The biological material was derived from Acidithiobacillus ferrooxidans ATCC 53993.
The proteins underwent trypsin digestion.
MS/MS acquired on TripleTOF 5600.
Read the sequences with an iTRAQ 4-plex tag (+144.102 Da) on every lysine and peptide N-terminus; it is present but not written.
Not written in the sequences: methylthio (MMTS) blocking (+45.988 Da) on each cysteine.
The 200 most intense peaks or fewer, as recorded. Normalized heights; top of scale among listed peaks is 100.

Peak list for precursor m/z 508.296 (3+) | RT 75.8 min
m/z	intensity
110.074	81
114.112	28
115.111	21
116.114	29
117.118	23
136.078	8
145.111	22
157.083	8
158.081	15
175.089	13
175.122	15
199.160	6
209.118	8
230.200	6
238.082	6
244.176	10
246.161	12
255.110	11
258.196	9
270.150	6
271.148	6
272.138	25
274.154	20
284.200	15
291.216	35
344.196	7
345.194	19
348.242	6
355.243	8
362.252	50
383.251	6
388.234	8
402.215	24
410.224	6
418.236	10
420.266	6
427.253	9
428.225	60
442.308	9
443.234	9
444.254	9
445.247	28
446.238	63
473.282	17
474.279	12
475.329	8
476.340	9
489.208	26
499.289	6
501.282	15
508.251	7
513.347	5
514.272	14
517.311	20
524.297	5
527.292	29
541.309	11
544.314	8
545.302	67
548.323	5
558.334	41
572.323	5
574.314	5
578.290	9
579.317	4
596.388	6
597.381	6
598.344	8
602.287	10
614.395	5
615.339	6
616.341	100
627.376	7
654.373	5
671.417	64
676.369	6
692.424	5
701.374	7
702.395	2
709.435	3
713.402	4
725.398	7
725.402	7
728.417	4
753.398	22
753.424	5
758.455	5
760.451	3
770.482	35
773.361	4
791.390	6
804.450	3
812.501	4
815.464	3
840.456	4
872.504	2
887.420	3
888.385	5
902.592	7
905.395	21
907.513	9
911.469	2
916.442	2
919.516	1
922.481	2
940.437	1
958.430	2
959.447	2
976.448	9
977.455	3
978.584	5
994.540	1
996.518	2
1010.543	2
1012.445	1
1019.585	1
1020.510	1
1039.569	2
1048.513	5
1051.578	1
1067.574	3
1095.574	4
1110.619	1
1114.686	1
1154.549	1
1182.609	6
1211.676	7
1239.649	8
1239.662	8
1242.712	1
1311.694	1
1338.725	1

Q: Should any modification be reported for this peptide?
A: No modifications to list.

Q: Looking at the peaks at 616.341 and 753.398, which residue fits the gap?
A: The gap amounts to 137.057; the matching residue is histidine (H) at residue mass 137.059.

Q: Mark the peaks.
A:
* 175.122 = y1 +R
* 388.234 = y3 +VN
* 445.247 = y4 +G
* 558.334 = y5 +I
* 671.417 = y6 +L
* 770.482 = y7 +V
* 978.584 = y9 +AH
* 274.154 = b1 +E
* 345.194 = b2 +A
* 446.238 = b3 +T
* 545.302 = b4 +V
* 616.341 = b5 +A
* 753.398 = b6 +H
* 271.148 = y2-H2O
* 272.138 = y2-NH3
* 541.309 = y5-NH3
* 428.225 = b3-H2O
* 527.292 = b4-H2O
* 598.344 = b5-H2O
* 474.279 = b8-H2O++
* 246.161 = a1
* 418.236 = a3
* 517.311 = a4
* 725.402 = a6
* 114.112 = tag reporter
* 115.111 = tag reporter
* 116.114 = tag reporter
* 117.118 = tag reporter

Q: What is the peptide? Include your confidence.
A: EATVAHVLIGVNR, 0.99